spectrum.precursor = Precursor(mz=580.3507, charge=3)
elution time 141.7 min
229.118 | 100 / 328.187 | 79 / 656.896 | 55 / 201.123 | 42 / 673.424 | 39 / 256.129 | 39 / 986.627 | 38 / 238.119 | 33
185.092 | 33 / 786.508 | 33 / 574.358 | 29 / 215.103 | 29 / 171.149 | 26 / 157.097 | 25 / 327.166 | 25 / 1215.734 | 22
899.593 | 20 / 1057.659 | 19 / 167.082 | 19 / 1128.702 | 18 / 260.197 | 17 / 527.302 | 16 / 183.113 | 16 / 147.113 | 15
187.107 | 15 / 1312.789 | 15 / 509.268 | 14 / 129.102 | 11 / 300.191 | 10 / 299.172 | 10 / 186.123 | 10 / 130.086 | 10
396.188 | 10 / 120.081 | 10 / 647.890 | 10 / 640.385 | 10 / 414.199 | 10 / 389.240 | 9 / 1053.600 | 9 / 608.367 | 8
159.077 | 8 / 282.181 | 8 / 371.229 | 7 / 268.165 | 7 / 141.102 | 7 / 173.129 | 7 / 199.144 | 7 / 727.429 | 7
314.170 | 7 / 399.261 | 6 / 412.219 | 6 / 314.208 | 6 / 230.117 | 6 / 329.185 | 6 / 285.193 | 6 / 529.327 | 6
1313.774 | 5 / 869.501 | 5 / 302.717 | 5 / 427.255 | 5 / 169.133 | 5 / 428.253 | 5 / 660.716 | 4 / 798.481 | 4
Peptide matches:
#1 IDVVPSAASLIVK(cam)ELK: 90%
Modifications: carbamidomethylation on K13
Elemental formula: C79H139N19O24
Theoretical neutral mass: 1738.0240 Da
Matched intensity: 82%
Cleavages seen: 14 of 15
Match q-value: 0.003
Precursor neutral mass: 1738.030 Da
Peaks accounted for: 129.102 is y1-H2O, 130.086 is y1-NH3, 147.113 is y1, 157.097 is PS-CO internal, 159.077 is SA internal, 167.082 is PS-H2O internal, 171.149 is VV-CO internal, 185.092 is PS internal, 187.107 is DV-CO internal, 199.144 is VV internal, 201.123 is a2, 215.103 is DV internal, 229.118 is b2, 238.119 is PSA-H2O internal, 256.129 is PSA internal, 260.197 is y2, 285.193 is VK(cam) internal, 300.191 is a3, 314.170 is DVV internal, 314.208 is SLI internal, 327.166 is PSAA internal, 328.187 is b3, 371.229 is y3-H2O, 389.240 is y3, 399.261 is a4, 414.199 is PSAAS internal, 427.255 is b4, 428.253 is K(cam)EL internal, 574.358 is y4, 608.367 is y11 2+, 647.890 is y12-H2O 2+, 656.896 is y12 2+, 673.424 is y5, 786.508 is y6, 899.593 is y7, 986.627 is y8, 1057.659 is y9, 1128.702 is y10, 1215.734 is y11, 1312.789 is y12

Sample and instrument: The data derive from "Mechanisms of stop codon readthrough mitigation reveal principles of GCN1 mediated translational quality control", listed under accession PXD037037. Species listed for the study: Caenorhabditis elegans and Homo sapiens. For digestion, trypsin was used. Acquisition: HCD on Q Exactive HF.